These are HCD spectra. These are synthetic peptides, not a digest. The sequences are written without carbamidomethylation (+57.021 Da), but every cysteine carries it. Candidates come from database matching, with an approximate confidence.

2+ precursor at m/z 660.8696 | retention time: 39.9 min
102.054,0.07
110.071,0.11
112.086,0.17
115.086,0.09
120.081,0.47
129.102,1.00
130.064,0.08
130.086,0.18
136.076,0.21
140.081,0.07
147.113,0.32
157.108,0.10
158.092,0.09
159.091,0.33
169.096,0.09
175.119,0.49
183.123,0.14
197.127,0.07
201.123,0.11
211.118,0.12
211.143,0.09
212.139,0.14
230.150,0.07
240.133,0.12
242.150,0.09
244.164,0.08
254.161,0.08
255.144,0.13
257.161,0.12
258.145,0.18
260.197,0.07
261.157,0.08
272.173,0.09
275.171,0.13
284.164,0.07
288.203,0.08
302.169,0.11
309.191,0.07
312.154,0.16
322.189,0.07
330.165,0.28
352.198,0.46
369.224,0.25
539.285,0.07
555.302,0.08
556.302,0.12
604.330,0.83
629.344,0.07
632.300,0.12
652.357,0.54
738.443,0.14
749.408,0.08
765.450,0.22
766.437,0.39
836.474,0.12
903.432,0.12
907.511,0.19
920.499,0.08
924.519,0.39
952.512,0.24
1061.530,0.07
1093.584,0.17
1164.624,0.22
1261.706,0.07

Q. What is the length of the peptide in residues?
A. It contains 11 residues.

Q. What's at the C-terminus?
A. R (arginine).

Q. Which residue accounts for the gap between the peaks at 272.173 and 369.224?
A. Delta = 97.051; match: proline (P) (residue mass 97.053).

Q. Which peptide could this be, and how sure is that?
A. RAWAAPLWPPR
Certainty: 0.99

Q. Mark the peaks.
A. 175.119 is y1; 272.173 is y2; 369.224 is y3; 555.302 is y4; 765.450 is y6; 836.474 is y7; 907.511 is y8; 1093.584 is y9; 1164.624 is y10; 556.302 is b5; 766.437 is b7; 952.512 is b8; 157.108 is y1-H2O; 158.092 is y1-NH3; 254.161 is y2-H2O; 255.144 is y2-NH3; 352.198 is y3-NH3; 211.118 is b2-NH3; 749.408 is b7-NH3; 738.443 is a7; 924.519 is a8; 652.357 is parent-NH3^2+; 240.133 is AAP internal; 112.086 is R-NH3 immonium; 159.091 is W immonium

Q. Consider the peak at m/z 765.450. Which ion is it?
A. m/z 765.450 is due to y6, that is, the last 6 residues (PLWPPR), charge 1+.

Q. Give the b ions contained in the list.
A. b5, b7 and b8.